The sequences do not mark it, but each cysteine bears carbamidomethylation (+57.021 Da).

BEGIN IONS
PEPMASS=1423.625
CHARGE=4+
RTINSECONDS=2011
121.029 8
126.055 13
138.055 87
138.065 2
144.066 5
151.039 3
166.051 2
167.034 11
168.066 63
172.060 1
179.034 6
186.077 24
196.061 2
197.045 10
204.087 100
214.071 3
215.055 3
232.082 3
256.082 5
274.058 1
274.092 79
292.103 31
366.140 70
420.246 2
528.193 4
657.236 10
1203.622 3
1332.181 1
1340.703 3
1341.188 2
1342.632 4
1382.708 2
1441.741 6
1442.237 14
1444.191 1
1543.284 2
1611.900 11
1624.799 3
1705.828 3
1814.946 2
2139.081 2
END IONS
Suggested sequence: unidentified

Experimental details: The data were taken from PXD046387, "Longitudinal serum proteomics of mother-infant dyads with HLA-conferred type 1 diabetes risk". The sample is from Homo sapiens. The sample: material: serum; clinical group: HLA-conferred type 1 diabetes risk. The protein sample was treated with trypsin for digestion. Instrument and fragmentation method: Q Exactive HF, HCD.